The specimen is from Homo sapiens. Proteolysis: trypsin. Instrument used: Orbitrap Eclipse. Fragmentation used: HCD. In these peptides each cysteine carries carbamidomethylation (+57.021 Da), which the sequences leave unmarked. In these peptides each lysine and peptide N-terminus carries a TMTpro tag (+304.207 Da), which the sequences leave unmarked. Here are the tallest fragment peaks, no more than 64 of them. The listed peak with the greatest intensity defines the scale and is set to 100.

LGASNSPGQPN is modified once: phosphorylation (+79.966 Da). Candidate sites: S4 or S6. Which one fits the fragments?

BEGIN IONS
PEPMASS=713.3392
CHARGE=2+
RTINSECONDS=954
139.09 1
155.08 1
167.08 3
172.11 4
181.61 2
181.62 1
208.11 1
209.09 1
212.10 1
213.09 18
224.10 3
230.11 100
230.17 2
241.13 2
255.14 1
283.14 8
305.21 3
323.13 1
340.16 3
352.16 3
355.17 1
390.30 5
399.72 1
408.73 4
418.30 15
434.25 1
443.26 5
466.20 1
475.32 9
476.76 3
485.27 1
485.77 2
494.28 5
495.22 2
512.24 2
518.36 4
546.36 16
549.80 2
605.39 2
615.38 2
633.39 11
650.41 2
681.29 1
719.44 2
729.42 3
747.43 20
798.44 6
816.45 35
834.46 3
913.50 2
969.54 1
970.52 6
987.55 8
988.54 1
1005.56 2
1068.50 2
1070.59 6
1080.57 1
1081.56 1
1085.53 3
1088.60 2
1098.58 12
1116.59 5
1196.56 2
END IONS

Putting the modification on S6 matches b4 at 633.39 and b5 at 747.43; putting it on S4 does not. The answer is S6, corresponding to LGASNS[Phospho]PGQPN.

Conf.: high, 99%
Assignments:
ion	m/z
y2	230.11
b6-H3PO4	816.45
b5	747.43
y2-NH3	213.09
b3	546.36
b1	418.30
b9-H3PO4	1098.58
b4	633.39
b2	475.32
int PGQ	283.14
b8-H3PO4	970.52
a1	390.30
a3	518.36
cleaved tag	305.21
b5-H2O	729.42
y3-H2O	340.16
b9	1196.56
a4	605.39
y5-NH3	495.22
b8	1068.50
b4-H2O	615.38
b7-H3PO4	913.50
a5	719.44
y5	512.24
y2-H2O	212.10
int PG	155.08